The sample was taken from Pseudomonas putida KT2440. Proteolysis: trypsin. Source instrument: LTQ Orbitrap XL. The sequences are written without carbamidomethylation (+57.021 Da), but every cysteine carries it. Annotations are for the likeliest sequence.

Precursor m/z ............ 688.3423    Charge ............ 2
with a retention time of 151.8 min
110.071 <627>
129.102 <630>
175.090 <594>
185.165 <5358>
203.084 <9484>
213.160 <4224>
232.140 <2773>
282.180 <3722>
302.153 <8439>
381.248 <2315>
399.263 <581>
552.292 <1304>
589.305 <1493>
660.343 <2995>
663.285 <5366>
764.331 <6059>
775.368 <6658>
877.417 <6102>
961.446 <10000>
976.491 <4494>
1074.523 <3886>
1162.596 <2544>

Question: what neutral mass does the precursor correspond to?
Result 1374.670 Da; calc: (m/z − 1.00728) × 2.

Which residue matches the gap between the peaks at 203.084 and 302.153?
Observed 99.069, residue mass 99.068, matched to valine (V).

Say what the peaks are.
y2 at 232.140, y6 at 589.305, y7 at 660.343, y8 at 775.368, y9 at 961.446, y10 at 1074.523, b2 at 203.084, b3 at 302.153, a2 at 175.090, int(VL-CO) at 185.165, int(VL) at 213.160

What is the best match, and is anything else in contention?
MAVLWDAGVNSGR [99%]

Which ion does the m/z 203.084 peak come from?
m/z 203.084, ion b2, the first 2 residues (MA), charge 1+.

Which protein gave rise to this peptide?
D-hydantoinase/dihydropyrimidinase (dht, Q59699), residues 346 to 358; it is shared, with other genes numbering 7.

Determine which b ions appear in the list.
b2 and b3.